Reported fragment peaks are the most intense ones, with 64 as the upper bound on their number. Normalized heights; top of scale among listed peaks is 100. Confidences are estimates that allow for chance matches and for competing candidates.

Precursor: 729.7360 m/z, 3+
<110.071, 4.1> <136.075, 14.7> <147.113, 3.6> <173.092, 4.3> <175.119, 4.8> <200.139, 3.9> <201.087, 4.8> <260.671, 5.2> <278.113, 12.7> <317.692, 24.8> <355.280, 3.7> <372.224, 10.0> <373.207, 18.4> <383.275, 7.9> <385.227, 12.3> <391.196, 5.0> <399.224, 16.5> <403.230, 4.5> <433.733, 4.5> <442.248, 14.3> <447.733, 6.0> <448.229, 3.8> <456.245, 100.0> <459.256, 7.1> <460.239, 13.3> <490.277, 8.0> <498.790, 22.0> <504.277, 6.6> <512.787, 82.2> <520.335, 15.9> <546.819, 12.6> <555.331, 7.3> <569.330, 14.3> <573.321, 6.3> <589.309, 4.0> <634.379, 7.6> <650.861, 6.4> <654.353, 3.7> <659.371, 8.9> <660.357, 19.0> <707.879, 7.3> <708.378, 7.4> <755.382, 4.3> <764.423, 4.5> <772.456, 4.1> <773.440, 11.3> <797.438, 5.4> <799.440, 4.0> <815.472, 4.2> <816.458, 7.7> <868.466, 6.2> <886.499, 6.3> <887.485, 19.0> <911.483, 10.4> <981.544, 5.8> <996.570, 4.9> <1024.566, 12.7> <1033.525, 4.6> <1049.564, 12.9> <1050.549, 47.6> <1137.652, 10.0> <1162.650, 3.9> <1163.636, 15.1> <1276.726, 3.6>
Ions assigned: 147.113 y1; 373.207 y3; 460.239 y4; 573.321 y5; 660.357 y6; 773.440 y7; 887.485 y8; 1050.549 y9; 1163.636 y10; 383.275 b3; 520.335 b4; 260.671 b4^2; 634.379 b5; 317.692 b5^2; 797.438 b6; 399.224 b6^2; 911.483 b7; 456.245 b7^2; 1024.566 b8; 512.787 b8^2; 1137.652 b9; 569.330 b9^2; 650.861 b10^2; 707.879 b11^2; 764.423 b12^2; 1033.525 y9-NH3; 447.733 b7-NH3^2; 504.277 b8-NH3^2; 355.280 a3; 996.570 a8; 278.113 int. NY; 391.196 int. YNL; 110.071 H immonium; 136.075 Y immonium; 708.378 b11^2 iso1
Best candidate: RLIHNYNLIYNLSLSPQ[Deamidated]K
Posterior probability: 99%
Runners-up: -
Modified residues: deamidation on Q17
Molecular formula: C100H159N27O28
Cleavages seen: 14 of 17
Order not fixed by the main ion series: R1-I3, P16-Q17

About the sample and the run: The sample analysed here came from Homo sapiens. The peptides result from digestion with trypsin. MS/MS fragmentation: HCD.